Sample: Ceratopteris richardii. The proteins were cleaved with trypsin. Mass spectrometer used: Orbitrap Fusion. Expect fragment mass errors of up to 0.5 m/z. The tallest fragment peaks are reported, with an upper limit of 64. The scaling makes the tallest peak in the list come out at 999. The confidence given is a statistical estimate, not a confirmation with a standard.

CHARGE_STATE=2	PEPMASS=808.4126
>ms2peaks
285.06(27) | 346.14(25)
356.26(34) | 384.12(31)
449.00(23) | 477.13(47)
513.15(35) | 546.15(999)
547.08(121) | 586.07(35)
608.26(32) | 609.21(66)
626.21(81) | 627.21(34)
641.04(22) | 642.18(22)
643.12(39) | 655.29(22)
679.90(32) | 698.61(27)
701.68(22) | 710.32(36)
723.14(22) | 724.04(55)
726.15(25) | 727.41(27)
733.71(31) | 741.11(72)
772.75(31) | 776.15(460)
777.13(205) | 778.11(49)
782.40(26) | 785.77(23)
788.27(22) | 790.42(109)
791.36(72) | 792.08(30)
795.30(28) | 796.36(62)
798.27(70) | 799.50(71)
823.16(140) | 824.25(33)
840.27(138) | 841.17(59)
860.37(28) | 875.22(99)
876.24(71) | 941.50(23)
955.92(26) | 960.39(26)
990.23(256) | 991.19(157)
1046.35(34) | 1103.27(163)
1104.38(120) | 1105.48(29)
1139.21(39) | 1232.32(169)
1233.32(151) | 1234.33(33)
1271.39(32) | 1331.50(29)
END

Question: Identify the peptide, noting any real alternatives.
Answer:
- VANVEIDVPAMMAQK: almost certain, 99%

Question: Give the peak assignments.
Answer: 285.06 -> b3; 346.14 -> y3; 384.12 -> b4; 477.13 -> y4; 513.15 -> b5; 609.21 -> b6-NH3; 626.21 -> b6; 627.21 -> b6+i; 741.11 -> b7; 776.15 -> y7; 777.13 -> y7+i; 823.16 -> b8-NH3; 824.25 -> b8-NH3+i; 840.27 -> b8; 841.17 -> b8+i; 875.22 -> y8; 876.24 -> y8+i; 990.23 -> y9; 991.19 -> y9+i; 1103.27 -> y10; 1104.38 -> y10+i; 1232.32 -> y11; 1233.32 -> y11+i; 1331.50 -> y12